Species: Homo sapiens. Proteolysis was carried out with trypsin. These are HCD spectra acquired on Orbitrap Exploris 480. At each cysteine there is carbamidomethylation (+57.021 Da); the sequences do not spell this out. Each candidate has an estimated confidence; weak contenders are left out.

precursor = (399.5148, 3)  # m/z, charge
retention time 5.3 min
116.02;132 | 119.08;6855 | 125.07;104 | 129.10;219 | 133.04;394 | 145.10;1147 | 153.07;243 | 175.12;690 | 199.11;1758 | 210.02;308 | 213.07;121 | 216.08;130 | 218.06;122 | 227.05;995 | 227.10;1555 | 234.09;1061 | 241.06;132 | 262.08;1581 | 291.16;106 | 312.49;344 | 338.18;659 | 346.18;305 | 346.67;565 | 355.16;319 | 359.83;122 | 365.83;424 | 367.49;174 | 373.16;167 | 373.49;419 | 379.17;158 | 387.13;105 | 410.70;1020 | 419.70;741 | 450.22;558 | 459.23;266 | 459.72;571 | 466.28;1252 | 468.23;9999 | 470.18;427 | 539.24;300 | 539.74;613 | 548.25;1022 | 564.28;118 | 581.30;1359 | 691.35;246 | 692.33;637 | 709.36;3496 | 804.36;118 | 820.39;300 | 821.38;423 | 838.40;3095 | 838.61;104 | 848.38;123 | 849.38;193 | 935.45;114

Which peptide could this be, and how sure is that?
TCPEQDKYR (0.99)

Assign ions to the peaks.
immonium C(cam) 133.04, y1 175.12, int(PE-28) 199.11, int(PE) 227.10, a2 234.09, b2 262.08, y4(2+) 291.16, y7(3+) 312.49, y2 338.18, y5-18(2+) 346.18, y5-17(2+) 346.67, y8(3+) 365.83, int(CPE) 387.13, y6-18(2+) 410.70, y6(2+) 419.70, y7-18(2+) 459.23, y7-17(2+) 459.72, y3 466.28, y7(2+) 468.23, int(PEQD) 470.18, y8-18(2+) 539.24, y8-17(2+) 539.74, y8(2+) 548.25, y4-17 564.28, y4 581.30, y5-18 691.35, y5-17 692.33, y5 709.36, y6-18 820.39, y6-17 821.38, y6 838.40, y7 935.45